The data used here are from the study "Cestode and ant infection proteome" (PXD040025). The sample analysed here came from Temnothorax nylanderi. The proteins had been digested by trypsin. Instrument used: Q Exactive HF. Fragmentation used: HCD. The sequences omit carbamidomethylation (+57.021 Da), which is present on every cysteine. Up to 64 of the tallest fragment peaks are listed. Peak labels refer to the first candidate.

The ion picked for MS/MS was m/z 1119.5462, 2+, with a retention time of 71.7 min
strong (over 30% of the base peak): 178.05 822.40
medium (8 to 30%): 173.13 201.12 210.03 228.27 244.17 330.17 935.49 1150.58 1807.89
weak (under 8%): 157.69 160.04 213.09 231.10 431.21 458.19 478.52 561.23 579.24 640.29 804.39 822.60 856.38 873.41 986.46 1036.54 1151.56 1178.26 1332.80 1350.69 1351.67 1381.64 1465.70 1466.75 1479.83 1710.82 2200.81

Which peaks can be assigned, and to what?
[(244.17, "y2 +PK"), (822.40, "y8"), (935.49, "y9 +I"), (1036.54, "y10 +T"), (1150.58, "y11 +N"), (1350.69, "y13 +SI"), (1465.70, "y14 +D"), (1710.82, "y17 +SSA"), (1807.89, "y18 +P"), (201.12, "b2 +SI"), (330.17, "b3 +E"), (431.21, "b4 +T"), (804.39, "y8-H2O"), (173.13, "a2"), (213.09, "ET-H2O internal"), (231.10, "ET internal"), (458.19, "PSSAD internal"), (579.24, "PGSSSY internal")]

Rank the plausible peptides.
SIETPSSADSINTIPGSSSYPK, high, 99%